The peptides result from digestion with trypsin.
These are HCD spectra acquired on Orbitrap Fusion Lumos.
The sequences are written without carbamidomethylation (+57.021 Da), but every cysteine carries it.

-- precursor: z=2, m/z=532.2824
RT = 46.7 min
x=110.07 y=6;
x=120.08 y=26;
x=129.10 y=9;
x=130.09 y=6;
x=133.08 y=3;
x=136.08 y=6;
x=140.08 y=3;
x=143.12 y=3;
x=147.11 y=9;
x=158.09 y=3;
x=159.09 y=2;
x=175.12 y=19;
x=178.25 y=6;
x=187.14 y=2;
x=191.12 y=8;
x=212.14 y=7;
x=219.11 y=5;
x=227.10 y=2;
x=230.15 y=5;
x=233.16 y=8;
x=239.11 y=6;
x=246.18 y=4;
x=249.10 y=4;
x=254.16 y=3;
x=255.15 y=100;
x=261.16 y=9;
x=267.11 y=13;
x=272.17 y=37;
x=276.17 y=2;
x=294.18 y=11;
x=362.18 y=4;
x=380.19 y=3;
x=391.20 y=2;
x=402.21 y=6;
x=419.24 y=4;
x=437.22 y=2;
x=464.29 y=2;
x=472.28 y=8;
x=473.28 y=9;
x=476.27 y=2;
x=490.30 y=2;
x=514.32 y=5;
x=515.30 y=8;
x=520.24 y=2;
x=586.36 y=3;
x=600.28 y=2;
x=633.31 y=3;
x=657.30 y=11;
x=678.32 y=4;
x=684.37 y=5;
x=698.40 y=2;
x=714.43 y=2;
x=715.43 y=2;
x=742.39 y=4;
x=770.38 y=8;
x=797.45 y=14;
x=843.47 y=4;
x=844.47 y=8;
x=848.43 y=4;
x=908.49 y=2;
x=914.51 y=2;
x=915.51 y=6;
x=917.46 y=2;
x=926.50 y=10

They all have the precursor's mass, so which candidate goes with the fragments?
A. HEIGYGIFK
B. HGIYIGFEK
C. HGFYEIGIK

A; HEIGYGIFK.

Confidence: 99%
Fragment matches: 110.07 H immonium | 120.08 F immonium | 129.10 y1-H2O+ | 130.09 y1-NH3+ | 136.08 Y immonium | 147.11 y1+ | 219.11 b4++ | 239.11 a2+ | 249.10 b2-H2O+ | 267.11 b2+ | 276.17 y2-H2O+ | 294.18 y2+ | 362.18 b3-H2O+ | 380.19 b3+ | 391.20 int IGYG | 437.22 b4+ | 464.29 y4+ | 600.28 b5+ | 657.30 b6+ | 684.37 y6+ | 742.39 a7+ | 770.38 b7+ | 797.45 y7+ | 908.49 y8-H2O+ | 917.46 b8+ | 926.50 y8+